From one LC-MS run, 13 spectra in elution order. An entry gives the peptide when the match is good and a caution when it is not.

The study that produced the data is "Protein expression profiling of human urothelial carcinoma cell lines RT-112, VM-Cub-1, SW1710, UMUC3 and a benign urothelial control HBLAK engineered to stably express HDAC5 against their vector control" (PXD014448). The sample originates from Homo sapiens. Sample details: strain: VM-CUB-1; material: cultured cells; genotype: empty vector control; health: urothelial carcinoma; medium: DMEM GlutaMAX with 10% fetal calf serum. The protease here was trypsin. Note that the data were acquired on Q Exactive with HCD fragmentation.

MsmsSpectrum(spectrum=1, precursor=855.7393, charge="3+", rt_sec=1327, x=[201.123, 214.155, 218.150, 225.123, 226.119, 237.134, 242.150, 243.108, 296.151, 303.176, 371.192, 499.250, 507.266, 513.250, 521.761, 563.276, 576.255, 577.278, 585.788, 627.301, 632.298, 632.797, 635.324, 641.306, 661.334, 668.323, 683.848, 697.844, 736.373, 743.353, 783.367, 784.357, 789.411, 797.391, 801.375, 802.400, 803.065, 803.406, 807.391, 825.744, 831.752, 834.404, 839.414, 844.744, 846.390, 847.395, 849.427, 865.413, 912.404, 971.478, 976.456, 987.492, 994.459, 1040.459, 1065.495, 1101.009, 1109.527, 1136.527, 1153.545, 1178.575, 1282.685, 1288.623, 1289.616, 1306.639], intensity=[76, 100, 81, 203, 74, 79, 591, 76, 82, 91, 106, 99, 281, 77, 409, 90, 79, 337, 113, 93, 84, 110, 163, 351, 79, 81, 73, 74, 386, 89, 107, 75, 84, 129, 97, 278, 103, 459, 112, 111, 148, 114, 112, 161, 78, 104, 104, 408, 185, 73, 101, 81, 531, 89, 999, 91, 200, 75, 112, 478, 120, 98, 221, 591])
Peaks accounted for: 214.16 a2 | 225.12 b2-NH3 | 242.15 b2 | 303.18 y2 | 371.19 b3 | 507.27 y4 | 635.32 y5 | 736.37 y6 | 847.40 y7-H2O | 865.41 y7 | 912.40 b7-NH3 | 976.46 y8-H2O | 994.46 y8 | 1065.50 y9 | 1178.58 y10 | 1288.62 y11-H2O | 1289.62 y11-NH3 | 1306.64 y11
Peptide: LQEDK(cm)EQMAQQLAEETQGFQR
P(correct): 65%
Neutral mass: 2564.196 Da

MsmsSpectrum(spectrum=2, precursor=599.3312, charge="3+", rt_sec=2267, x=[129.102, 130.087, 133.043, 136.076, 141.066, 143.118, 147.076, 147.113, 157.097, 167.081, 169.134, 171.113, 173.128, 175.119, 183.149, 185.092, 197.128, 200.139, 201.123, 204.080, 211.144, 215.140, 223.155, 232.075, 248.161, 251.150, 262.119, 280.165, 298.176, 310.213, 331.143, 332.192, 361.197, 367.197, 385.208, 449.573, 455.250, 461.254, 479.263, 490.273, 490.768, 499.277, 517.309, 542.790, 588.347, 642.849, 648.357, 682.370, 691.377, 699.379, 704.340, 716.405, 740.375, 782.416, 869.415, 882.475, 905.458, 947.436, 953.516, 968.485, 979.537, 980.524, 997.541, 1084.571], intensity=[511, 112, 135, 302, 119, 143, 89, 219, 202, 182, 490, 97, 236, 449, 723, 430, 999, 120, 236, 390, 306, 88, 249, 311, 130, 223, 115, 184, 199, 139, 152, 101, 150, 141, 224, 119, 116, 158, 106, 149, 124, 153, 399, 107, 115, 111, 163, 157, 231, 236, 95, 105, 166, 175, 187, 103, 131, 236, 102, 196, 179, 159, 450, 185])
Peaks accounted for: 175.12 y1 | 332.19 b3 | 385.21 y7++ | 490.27 b5 | 682.37 y13++ | 882.48 y8
Peptide: AFLTGVDPILGHQ(deam)LSAR
P(correct): 25%
Other candidates: EVGIPPEQSLETAKAVK (10%)
Neutral mass: 1794.972 Da

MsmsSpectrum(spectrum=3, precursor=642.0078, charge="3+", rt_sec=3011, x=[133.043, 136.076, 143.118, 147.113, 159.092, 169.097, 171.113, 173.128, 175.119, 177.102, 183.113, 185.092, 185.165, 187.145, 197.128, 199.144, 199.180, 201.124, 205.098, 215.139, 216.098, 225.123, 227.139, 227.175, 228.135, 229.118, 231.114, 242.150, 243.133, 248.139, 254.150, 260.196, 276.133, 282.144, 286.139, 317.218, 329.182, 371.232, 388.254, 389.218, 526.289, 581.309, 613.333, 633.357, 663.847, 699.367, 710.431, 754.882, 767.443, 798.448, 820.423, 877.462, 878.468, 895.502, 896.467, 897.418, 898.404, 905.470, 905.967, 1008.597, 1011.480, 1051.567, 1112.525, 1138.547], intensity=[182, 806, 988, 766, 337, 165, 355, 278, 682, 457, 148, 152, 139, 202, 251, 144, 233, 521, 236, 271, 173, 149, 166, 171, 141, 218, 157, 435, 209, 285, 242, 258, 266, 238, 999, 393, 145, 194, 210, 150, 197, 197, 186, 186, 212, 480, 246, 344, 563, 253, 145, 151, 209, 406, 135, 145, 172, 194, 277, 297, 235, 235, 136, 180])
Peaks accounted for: 143.12 a2 | 147.11 y1 | 171.11 b2 | 242.15 int. LAG | 260.20 y2 | 286.14 b3 | 317.22 y3 | 371.23 y4-NH3 | 388.25 y4 | 526.29 y11++ | 663.85 y13++ | 699.37 y14++ | 754.88 y15-NH3++ | 877.46 y17++ | 905.97 y18++ | 1051.57 y11
Peptide: IGDLQAFQGH(cam)GAGNLAGLK
P(correct): 65%
Neutral mass: 1923.002 Da

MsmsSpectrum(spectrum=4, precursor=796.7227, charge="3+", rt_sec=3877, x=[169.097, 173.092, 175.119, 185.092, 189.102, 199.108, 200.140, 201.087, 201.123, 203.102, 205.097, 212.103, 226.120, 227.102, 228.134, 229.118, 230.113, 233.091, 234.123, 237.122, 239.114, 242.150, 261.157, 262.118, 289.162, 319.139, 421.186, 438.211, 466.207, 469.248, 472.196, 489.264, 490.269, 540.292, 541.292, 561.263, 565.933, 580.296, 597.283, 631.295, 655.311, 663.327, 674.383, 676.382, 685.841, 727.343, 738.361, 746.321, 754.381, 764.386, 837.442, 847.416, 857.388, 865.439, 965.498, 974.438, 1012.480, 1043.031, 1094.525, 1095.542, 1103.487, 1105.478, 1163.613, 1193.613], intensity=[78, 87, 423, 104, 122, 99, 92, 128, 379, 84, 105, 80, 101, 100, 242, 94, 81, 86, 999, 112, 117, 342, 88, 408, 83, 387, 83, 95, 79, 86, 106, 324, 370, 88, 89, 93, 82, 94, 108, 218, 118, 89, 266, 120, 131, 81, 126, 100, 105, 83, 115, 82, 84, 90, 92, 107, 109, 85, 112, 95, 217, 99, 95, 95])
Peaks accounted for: 175.12 y1 | 199.11 b2-NH3 | 597.28 b11++ | 674.38 y6 | 837.44 y7 | 965.50 y8 | 1193.61 y10
Peptide: SKHN(deam)GVDPEEVVEQYGIDTIR via the M+2 peak
P(correct): 65%
Other candidates: SKHNGVDPEEVVEQYGIDTIR via the M+3 peak (10%)
Neutral mass: 2387.146 Da (M+2 peak)

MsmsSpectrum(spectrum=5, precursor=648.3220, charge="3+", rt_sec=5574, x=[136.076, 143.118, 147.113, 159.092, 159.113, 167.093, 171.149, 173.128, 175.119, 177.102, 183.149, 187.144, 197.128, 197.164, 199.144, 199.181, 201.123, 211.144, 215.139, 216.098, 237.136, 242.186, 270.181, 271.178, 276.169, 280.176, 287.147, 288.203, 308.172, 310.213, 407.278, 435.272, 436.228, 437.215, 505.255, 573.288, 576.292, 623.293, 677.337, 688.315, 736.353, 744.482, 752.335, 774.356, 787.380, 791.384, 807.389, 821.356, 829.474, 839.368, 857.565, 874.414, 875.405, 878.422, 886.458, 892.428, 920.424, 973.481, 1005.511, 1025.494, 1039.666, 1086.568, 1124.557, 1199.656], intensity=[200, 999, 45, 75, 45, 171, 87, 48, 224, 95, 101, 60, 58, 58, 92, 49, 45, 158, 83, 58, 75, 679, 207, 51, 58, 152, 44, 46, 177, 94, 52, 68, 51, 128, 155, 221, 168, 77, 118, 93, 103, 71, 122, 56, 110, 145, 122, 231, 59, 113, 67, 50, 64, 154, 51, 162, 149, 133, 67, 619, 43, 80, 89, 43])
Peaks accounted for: 159.09 immonium W | 167.09 a1 | 175.12 y1 | 271.18 y2-NH3 | 280.18 a2 | 288.20 y2 | 308.17 b2 | 437.22 b3 | 505.26 y4 | 576.29 y5 | 623.29 b4 | 677.34 y6 | 752.34 b5 | 774.36 y7-NH3 | 791.38 y7 | 821.36 b6-H2O | 839.37 b6 | 874.41 y8-H2O | 875.41 y8-NH3 | 892.43 y8 | 920.42 b7-H2O | 1005.51 y9 | 1086.57 y10-H2O
Peptide: (cam)-HIEWESVLTNTAGC(cam)LR
P(correct): 55%
Other candidates: H(cam)IEWESVLTNTAGC(cam)LR (20%)
Neutral mass: 1941.944 Da

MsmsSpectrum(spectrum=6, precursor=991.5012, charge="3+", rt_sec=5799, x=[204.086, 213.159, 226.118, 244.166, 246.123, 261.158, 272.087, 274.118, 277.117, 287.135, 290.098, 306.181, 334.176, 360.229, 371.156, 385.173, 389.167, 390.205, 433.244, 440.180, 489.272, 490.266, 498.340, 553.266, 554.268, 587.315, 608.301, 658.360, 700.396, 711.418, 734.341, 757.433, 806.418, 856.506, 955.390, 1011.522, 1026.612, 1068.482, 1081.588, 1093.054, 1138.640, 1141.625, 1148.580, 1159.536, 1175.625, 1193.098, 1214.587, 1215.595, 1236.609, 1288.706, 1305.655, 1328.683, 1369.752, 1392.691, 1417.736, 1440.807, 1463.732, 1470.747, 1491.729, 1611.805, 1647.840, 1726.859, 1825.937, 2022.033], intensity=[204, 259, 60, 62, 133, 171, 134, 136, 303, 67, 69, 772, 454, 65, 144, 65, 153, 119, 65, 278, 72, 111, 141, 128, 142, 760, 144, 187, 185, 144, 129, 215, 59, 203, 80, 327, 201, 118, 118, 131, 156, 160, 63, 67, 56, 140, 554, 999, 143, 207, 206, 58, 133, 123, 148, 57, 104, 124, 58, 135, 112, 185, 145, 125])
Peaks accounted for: 272.09 int. SDS-H2O | 287.14 int. SAQ | 290.10 int. SDS | 371.16 b4-H2O | 389.17 b4 | 658.36 y8 | 757.43 y9 | 806.42 y16++ | 856.51 y10 | 1011.52 y20++ | 1026.61 y12 | 1093.05 y21++ | 1141.63 y13 | 1148.58 y22-NH3++ | 1288.71 y14 | 1417.74 y15 | 1611.81 y16 | 1726.86 y17 | 1825.94 y18 | 2022.03 y20
Peptide: VSDSISAQYPVVDH(cam)EFDAVVVGAGGAGLR
P(correct): 40%
Neutral mass: 2971.482 Da

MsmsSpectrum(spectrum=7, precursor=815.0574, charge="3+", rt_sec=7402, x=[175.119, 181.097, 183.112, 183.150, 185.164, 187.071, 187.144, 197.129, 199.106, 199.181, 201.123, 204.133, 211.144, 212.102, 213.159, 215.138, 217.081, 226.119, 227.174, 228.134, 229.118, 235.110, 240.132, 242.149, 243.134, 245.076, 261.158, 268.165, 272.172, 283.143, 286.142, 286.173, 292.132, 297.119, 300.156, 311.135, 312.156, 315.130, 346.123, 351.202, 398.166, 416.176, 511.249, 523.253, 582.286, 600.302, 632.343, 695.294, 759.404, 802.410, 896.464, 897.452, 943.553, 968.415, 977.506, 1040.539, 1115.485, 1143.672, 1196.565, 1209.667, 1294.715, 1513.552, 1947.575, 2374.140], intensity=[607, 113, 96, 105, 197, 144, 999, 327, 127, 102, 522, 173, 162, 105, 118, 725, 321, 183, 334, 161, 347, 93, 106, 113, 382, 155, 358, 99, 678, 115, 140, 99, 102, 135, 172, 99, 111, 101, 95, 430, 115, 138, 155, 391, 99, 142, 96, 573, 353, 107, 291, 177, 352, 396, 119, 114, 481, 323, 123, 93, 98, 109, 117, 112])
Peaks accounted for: 187.07 b2 | 204.13 y2 | 297.12 b3-H2O | 300.16 int. EGL | 311.14 y6-NH3++ | 315.13 b3 | 346.12 int. TDE | 351.20 y3 | 398.17 b4-H2O | 416.18 b4 | 511.25 b5-H2O | 523.25 y5 | 582.29 b6-H2O | 600.30 b6 | 695.29 y7 | 968.42 y9 | 1115.49 y10
Peptide: DAQTLALTDEGLVFSWGDGDFGK via the M+1 peak
P(correct): 90%
Neutral mass: 2442.150 Da (M+1 peak); Residues the ladder does not order: D1-A2, L5-A6, L7-V13, S15-W16, G17-D18, G19-D20, G22-K23

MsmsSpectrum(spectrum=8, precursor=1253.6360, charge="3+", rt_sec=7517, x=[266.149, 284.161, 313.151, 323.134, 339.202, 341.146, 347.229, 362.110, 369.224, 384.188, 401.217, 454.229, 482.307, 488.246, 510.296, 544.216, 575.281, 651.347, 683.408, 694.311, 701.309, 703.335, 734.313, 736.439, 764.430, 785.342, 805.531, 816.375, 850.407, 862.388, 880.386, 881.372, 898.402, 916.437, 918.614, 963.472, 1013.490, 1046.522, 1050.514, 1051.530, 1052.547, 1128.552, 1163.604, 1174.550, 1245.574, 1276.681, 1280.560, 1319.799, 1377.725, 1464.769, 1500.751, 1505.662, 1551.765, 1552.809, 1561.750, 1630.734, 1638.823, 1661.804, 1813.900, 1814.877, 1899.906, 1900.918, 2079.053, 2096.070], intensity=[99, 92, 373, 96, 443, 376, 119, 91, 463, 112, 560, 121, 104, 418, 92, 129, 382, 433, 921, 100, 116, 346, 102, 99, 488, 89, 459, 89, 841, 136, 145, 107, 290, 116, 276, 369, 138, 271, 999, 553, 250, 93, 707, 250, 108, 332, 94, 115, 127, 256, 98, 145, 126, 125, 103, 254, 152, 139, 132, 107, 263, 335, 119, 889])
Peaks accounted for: 266.15 int. PVS-H2O | 284.16 int. PVS | 313.15 int. PQS | 339.20 int. PLQ | 384.19 y3-NH3 | 401.22 y3 | 488.25 y4 | 575.28 y5 | 651.35 int. PQSPLQ | 694.31 b6 | 703.34 y6 | 734.31 b7-NH3 | 850.41 y7 | 880.39 b8-H2O | 881.37 b8-NH3 | 898.40 b8 | 963.47 y8 | 1050.51 y9 | 1163.60 y10 | 1276.68 y11 | 1377.73 y12 | 1464.77 y13 | 1638.82 y15 | 1661.80 b15 | 1899.91 y18 | 1900.92 y18 M+1 | 2079.05 y20-NH3 | 2096.07 y20
Peptide: TQSTFEGFPQSPLQIPVSSSSSSTLLSLFQSSPER via the M+2 peak
P(correct): 90%
Neutral mass: 3757.886 Da (M+2 peak); Residues the ladder does not order: T1-E6, G7-F8, P9-I15, P16-V17, P33-R35

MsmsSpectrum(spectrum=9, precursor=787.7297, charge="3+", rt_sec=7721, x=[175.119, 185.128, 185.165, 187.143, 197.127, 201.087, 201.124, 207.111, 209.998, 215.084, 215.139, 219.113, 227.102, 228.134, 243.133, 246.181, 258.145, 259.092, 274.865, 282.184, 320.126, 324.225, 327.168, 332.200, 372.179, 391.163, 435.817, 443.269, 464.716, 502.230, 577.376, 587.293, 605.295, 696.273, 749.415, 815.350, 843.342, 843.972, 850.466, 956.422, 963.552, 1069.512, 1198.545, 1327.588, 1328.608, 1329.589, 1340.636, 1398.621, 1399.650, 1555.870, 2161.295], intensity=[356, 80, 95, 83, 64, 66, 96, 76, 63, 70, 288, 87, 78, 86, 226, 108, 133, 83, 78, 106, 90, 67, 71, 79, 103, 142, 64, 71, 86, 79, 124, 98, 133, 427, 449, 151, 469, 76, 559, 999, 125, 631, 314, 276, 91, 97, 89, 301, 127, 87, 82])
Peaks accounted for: 185.13 int. AI | 187.14 int. IT-CO | 197.13 int. IT-H2O | 201.09 int. EA | 215.14 int. IT | 219.11 int. FA | 243.13 int. LE | 246.18 y2 | 259.09 int. EE | 320.13 int. GDF | 372.18 int. LEE | 391.16 b3 | 577.38 y5 | 696.27 b6 | 749.42 y7 | 815.35 a7 | 843.34 b7 | 850.47 y8 | 956.42 b8 | 963.55 y9 | 1069.51 b9 | 1198.55 b10 | 1327.59 b11 | 1398.62 b12
Peptide: EFNGQ(-nh3)HFILEEAITGDFALVK
P(correct): 60%
Other candidates: EFN(-nh3)GQHFILEEAITGDFALVK (10%)
Neutral mass: 2360.167 Da

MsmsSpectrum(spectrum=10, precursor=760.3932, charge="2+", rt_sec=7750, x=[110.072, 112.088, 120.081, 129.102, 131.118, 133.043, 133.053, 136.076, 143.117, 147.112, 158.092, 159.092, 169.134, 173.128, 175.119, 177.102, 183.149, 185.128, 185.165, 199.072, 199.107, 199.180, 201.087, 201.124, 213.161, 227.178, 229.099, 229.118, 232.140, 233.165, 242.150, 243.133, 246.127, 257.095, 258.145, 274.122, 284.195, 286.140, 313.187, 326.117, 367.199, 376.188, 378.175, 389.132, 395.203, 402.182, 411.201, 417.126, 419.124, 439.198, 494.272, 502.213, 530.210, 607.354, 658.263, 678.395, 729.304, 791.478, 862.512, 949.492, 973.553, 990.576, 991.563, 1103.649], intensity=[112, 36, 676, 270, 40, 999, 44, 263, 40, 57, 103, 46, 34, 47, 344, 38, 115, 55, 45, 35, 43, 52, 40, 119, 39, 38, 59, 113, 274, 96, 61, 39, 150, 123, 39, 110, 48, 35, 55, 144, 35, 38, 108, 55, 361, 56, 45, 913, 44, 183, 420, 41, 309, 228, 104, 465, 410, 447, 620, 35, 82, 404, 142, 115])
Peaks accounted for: 112.09 immonium R-NH3 | 133.04 immonium C(cam) | 136.08 immonium Y | 158.09 y1-NH3 | 175.12 y1 | 185.13 int. AL | 185.17 int. IV-CO | 213.16 int. IV | 229.10 a2 | 232.14 y2 | 242.15 int. LQ | 246.13 int. LC(cam)-CO | 257.10 b2 | 274.12 int. LC(cam) | 284.20 int. AIV | 313.19 int. LQA | 378.18 y3-NH3 | 389.13 a3 | 395.20 y3 | 402.18 int. C(cam)LQ | 417.13 b3 | 494.27 y4 | 502.21 a4 | 530.21 b4 | 607.35 y5 | 658.26 b5 | 678.40 y6 | 729.30 b6 | 791.48 y7 | 862.51 y8 | 973.55 y9-NH3 | 990.58 y9 | 1103.65 y10
Peptide: C(pyrocam)LC(cam)LQALAIVYGR
P(correct): 75%
Neutral mass: 1518.772 Da

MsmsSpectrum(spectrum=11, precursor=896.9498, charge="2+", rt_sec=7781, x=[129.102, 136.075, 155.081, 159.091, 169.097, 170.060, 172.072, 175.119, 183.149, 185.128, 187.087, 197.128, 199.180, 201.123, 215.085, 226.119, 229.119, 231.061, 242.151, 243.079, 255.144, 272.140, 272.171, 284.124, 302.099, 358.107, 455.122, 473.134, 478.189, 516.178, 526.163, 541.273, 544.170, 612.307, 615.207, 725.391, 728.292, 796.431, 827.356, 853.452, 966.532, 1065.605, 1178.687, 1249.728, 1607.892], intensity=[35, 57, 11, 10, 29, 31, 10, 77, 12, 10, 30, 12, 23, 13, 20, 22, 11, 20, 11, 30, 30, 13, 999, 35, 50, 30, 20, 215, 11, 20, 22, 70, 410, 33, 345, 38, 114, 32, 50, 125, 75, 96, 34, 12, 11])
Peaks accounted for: 155.08 int. GP | 175.12 y1 | 185.13 int. AI | 215.09 a2 | 226.12 int. AGP | 231.06 int. DD | 242.15 int. LGA | 243.08 b2 | 255.14 y2-NH3 | 272.17 y2 | 302.10 int. DDA | 358.11 b3 | 455.12 b4-H2O | 473.13 b4 | 516.18 a5 | 526.16 b5-H2O | 541.27 y5 | 544.17 b5 | 612.31 y6 | 615.21 b6 | 725.39 y7 | 728.29 b7 | 796.43 y8 | 827.36 b8 | 853.45 y9 | 966.53 y10 | 1065.61 y11 | 1178.69 y12 | 1249.73 y13
Peptide: C(pyrocam)VDDAAIVLGALAGPDPR
P(correct): 75%
Neutral mass: 1791.885 Da

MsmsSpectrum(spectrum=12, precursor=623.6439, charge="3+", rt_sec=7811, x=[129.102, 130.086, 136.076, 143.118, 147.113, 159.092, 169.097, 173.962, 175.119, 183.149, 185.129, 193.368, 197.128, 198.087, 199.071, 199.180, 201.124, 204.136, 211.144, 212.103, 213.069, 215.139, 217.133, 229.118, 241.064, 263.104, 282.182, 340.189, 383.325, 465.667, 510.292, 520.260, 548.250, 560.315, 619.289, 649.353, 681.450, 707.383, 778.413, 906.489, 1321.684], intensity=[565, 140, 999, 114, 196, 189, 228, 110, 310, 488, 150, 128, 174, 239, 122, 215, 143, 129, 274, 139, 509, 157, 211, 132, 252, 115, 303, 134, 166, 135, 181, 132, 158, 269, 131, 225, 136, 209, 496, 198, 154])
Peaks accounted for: 175.12 y1 | 213.07 a2 | 241.06 b2 | 282.18 int. PLA | 510.29 y9++ | 520.26 a5 | 548.25 b5 | 560.32 y5 | 619.29 b6 | 707.38 y6 | 778.41 y7 | 906.49 y8 | 1321.68 y12
Peptide: C(pyrocam)PPPLAC(cam)ALQAFSLGQR
P(correct): 75%
Neutral mass: 1867.910 Da

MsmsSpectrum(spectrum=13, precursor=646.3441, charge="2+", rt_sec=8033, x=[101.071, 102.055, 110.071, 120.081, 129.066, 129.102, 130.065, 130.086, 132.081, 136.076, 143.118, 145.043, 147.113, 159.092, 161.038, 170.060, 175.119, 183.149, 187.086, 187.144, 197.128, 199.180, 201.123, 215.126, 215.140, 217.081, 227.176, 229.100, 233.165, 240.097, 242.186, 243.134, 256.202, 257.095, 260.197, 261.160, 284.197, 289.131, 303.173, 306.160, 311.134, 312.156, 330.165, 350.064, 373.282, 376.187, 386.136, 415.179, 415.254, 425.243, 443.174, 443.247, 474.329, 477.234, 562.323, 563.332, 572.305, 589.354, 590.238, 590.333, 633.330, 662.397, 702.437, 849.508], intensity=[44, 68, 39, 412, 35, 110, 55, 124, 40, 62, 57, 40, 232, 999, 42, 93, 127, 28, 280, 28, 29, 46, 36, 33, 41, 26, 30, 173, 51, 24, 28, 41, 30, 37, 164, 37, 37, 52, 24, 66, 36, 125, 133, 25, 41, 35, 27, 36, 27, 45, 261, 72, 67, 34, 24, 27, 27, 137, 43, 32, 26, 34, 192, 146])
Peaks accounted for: 120.08 immonium F | 129.10 y1-H2O | 130.09 y1-NH3 | 147.11 y1 | 159.09 immonium W | 187.14 int. TL-CO | 197.13 int. TL-H2O | 199.18 int. LI-CO | 215.14 int. TL | 217.08 int. DT | 227.18 int. LI | 229.10 a2 | 233.17 int. FL-CO | 242.19 y2-H2O | 257.10 b2 | 260.20 y2 | 261.16 int. FL | 312.16 int. LDT-H2O | 330.17 int. LDT | 373.28 y3 | 376.19 int. FLD | 415.18 a3 | 443.17 b3 | 443.25 int. LDTL | 474.33 y4 | 477.23 int. FLDT | 589.35 y5 | 590.24 b4 | 702.44 y6 | 849.51 y7
Peptide: C(pyrocam)IWFLDTLIK
P(correct): 75%
Neutral mass: 1290.674 Da